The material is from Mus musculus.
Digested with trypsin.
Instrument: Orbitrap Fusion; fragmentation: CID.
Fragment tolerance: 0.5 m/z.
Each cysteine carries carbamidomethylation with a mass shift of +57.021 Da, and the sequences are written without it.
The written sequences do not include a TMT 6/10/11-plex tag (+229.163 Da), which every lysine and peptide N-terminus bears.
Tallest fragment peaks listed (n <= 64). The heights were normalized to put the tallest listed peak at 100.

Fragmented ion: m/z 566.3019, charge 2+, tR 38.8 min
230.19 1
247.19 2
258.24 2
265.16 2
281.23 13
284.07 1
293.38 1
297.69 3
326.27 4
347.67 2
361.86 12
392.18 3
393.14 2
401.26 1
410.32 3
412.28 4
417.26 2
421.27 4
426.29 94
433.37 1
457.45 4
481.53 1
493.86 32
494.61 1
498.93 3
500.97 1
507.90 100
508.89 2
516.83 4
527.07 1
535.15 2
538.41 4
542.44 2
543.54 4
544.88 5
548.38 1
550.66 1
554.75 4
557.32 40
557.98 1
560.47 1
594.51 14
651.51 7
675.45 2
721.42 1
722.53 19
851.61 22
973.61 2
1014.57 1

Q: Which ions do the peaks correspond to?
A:
  281.23 y2 +YV
  410.32 y3 +E
  538.41 y5 +GA
  675.45 y6 +H
  457.45 b3 +IGG
  594.51 b4 +H
  651.51 b5 +G
  722.53 b6 +A
  361.86 b6++
  851.61 b7 +E
  426.29 b7++
  507.90 b8++ +Y
  557.32 parent-H2O++

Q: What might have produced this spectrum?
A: IGGHGAEYV
Estimated probability: 0.99
Next best: none